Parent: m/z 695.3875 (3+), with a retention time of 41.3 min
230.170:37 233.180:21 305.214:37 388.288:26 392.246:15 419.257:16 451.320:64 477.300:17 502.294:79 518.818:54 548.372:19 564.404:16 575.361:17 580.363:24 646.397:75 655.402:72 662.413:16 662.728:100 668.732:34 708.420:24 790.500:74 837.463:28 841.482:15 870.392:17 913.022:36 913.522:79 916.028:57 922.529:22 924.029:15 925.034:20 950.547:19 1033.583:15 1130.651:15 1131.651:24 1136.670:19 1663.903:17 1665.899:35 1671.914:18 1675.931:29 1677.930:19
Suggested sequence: [TMTpro]-SK[TMTpro]ET[Phospho]IEQEK[TMTpro] (high)
Chemical formula: C69[13C]21H154N15[15N]6O31P
Precursor mass error: +1.1 ppm
Matched intensity: 31%
Bond coverage: 7 of 8
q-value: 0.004
Cleavage: one end was not made by the enzyme
Order not shown by the fragments: K2-E3
Ions assigned:
230.170 37 unknown
233.180 21 unknown
305.214 37 intact tag
388.288 26 unknown
392.246 15 b1
419.257 16 unknown
451.320 64 y1
477.300 17 b3++
502.294 79 unknown
518.818 54 b4-H3PO4++
548.372 19 unknown
564.404 16 unknown
575.361 17 b5-H3PO4++
580.363 24 y2
646.397 75 unknown
655.402 72 unknown
662.413 16 unknown
662.728 100 parent-H3PO4+++
668.732 34 unknown
708.420 24 y3
790.500 74 unknown
837.463 28 y4
841.482 15 unknown
870.392 17 unknown
913.022 36 unknown
913.522 79 unknown
916.028 57 unknown
922.529 22 unknown
924.029 15 unknown
925.034 20 unknown
950.547 19 y5
1033.583 15 y6-H3PO4
1130.651 15 unknown
1131.651 24 unknown
1136.670 19 unknown
1663.903 17 unknown
1665.899 35 unknown
1671.914 18 unknown
1675.931 29 unknown
1677.930 19 unknown

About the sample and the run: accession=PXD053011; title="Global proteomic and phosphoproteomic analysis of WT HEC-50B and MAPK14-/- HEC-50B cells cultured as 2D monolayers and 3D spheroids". The material is from Homo sapiens. Experimental condition: strain: HEC-50B; material: cells; time: 12 days culture; extract: phosphopeptides (Fe-NTA enrichment); mixed conditions: wild type and MAPK14 knockout, 2D monolayer and 3D spheroid; fraction: 1. Digestion was done with trypsin. The measurements used Orbitrap Exploris 480 as the mass spectrometer and HCD for fragmentation.